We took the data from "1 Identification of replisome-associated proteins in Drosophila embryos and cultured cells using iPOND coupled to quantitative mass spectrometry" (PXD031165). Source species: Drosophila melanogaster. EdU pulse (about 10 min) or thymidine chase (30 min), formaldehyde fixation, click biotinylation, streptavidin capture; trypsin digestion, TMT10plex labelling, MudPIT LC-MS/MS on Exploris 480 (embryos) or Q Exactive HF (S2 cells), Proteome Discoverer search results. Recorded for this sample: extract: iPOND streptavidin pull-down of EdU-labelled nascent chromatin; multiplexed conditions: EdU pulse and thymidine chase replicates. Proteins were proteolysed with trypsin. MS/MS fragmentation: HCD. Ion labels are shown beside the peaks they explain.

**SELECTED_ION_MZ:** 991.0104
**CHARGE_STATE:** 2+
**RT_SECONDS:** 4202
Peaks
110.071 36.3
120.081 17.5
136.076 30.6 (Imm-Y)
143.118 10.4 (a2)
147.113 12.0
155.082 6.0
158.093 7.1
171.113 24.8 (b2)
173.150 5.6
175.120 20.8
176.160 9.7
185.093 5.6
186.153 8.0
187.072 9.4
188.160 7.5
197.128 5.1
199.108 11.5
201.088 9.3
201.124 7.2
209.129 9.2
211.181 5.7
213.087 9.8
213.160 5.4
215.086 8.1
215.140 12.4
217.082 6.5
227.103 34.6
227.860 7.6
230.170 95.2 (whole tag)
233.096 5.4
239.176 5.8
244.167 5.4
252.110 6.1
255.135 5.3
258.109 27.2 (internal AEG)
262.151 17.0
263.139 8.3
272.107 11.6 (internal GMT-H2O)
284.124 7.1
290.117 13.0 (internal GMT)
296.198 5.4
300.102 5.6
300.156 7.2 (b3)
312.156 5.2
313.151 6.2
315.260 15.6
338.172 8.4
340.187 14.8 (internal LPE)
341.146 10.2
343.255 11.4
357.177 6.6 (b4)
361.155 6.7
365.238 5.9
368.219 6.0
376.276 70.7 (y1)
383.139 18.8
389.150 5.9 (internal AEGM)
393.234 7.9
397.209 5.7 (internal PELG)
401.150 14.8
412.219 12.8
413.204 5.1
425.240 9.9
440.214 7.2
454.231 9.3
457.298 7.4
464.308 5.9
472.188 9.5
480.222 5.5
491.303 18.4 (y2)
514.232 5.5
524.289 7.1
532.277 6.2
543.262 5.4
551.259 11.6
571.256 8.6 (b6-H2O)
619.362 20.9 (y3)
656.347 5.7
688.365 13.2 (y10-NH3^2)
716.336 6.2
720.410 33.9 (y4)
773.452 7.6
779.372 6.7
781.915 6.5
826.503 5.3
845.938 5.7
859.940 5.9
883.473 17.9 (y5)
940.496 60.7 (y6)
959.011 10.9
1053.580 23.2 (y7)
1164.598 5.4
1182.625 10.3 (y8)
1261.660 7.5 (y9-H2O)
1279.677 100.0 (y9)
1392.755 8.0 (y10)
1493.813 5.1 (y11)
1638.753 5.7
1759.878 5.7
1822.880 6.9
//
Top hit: VAEGMTLPELGYTQDK(tmt) 99%
Modifications: a TMT 6/10/11-plex tag on K16
Chemical formula: C84[13C]4H142N19[15N]O29S
Precursor mass error: -0.7 ppm
Protein: Pyruvate carboxylase (Pcb, Q0E9E2)
Taxon: Drosophila melanogaster